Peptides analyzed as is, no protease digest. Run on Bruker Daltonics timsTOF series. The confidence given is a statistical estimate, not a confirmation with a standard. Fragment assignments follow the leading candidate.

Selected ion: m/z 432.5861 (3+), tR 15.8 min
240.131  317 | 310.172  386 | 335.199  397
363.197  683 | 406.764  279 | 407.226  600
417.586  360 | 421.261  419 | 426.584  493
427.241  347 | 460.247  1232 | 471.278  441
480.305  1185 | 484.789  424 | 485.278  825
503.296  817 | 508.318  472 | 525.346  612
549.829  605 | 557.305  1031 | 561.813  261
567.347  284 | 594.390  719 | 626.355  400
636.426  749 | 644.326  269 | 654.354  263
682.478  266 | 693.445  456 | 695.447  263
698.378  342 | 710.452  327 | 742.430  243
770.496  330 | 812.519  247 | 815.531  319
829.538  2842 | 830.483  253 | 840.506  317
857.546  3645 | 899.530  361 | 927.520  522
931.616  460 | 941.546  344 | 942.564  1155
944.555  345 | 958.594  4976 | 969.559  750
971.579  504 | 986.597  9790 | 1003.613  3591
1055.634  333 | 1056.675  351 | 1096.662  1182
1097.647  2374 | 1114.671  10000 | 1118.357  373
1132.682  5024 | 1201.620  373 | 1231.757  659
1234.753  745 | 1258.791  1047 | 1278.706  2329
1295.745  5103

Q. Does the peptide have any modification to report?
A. None to report.

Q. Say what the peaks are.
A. b9+ at 1114.67, b8+ at 986.60, precursor+ at 1295.75, a8+ at 958.59, b7+ at 857.55, a7+ at 829.54, b9-NH3+ at 1097.65, b9-H2O+ at 1096.66, b8-NH3++ at 485.28, b8-NH3+ at 969.56, b5-NH3+ at 636.43, b4+ at 525.35, precursor-H2O+++ at 426.58, b4-NH3+ at 508.32, b6-NH3+ at 693.45, b8-H2O++ at 484.79, y2+ at 310.17, b6+ at 710.45, b7-NH3+ at 840.51, a6+ at 682.48, y9-NH3++ at 561.81

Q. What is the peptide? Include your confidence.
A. RVRLKGFEKY
P(correct): 90%

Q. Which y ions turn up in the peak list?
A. y2.

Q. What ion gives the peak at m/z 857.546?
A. Ion: b7+. m/z: 857.546. Corresponds to the first 7 residues (RVRLKGF), charge 1+.